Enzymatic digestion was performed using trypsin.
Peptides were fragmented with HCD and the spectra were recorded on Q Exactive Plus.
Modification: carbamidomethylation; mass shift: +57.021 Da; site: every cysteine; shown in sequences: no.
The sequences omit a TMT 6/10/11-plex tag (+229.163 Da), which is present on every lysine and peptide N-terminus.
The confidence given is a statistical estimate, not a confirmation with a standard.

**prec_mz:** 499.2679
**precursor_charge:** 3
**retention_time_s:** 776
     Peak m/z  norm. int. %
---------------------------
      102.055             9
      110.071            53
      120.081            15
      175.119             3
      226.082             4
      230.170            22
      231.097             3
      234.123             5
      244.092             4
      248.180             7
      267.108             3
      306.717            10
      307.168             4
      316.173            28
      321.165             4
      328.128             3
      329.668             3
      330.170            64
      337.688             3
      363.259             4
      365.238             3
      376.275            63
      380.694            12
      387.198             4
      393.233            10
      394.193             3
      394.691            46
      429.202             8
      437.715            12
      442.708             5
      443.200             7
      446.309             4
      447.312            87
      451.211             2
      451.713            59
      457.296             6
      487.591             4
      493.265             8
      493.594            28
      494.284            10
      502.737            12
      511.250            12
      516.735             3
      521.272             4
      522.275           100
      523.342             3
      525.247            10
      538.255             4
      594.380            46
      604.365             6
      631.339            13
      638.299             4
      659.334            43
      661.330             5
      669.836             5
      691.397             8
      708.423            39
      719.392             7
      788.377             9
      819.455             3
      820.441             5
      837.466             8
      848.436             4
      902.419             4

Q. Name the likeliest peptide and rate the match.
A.
- YEHENFAK: confident, 99%

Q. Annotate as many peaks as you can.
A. {"b2": 522.275, "y2": 447.312, "b3^2+": 330.170, "y1": 376.275, "b5^2+": 451.713, "imm H": 110.071, "b4^2+": 394.691, "y3": 594.380, "b3": 659.334, "y4": 708.423, "parent-NH3^3+": 493.594, "whole tag": 230.170, "imm F": 120.081, "a3": 631.339, "b6^2+": 525.247, "a2": 494.284, "b1": 393.233, "imm E": 102.055, "b4": 788.377, "parent-H2O^3+": 493.265, "y5": 837.466, "y4-NH3": 691.397, "b5-NH3^2+": 443.200, "y5-NH3": 820.441, "b5-H2O^2+": 442.708, "int EN": 244.092, "int EN-H2O": 226.082, "b3-H2O^2+": 321.165, "b5": 902.419, "int EH": 267.108, "y5-H2O": 819.455, "b6-NH3^2+": 516.735, "a1": 365.238}

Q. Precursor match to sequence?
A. Calculated m/z 499.2697 implies an error of -3.6 ppm.